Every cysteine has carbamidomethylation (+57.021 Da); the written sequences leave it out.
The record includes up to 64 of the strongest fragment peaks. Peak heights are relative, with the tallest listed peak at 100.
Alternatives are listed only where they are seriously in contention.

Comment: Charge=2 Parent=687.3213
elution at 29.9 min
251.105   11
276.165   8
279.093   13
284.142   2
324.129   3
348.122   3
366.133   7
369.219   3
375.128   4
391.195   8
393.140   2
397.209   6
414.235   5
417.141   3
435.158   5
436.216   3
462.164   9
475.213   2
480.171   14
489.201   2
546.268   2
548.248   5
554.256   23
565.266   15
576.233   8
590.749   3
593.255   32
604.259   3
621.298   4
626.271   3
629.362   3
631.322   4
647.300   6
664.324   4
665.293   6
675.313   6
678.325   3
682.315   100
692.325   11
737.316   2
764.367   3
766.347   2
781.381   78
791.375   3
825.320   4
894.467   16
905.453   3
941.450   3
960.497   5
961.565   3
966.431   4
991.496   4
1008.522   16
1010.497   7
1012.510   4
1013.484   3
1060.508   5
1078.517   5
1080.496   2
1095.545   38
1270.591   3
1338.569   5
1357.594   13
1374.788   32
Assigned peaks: {"276.165": "y2", "391.195": "y3", "554.256": "y4", "682.315": "y5", "781.381": "y6", "894.467": "y7", "1008.522": "y8", "1095.545": "y9", "279.093": "b2", "366.133": "b3", "480.171": "b4", "593.255": "b5", "692.325": "b6", "665.293": "y5-NH3", "764.367": "y6-NH3", "991.496": "y8-NH3", "1078.517": "y9-NH3", "621.298": "y10-NH3++", "348.122": "b3-H2O", "462.164": "b4-H2O", "576.233": "b5-NH3", "966.431": "b8-NH3", "251.105": "a2", "678.325": "precursor-H2O++", "414.235": "internal-SNLV"}
Proposed sequence: DYSNLVQYDTR
Estimated confidence: 0.99
Modified residues: none
Calculated monoisotopic mass: 1372.6259 Da
Error: +1.6 ppm
Explained intensity: 69%
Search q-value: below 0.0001
From protein: Outer membrane cobalamin receptor protein (SAMN05444388_102490, A0A1M5JE59)

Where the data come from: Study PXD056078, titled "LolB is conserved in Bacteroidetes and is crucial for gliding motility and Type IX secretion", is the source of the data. In terms of species, the sample is from Flavobacterium johnsoniae. Digestion was done with trypsin. These spectra were measured on timsTOF Pro.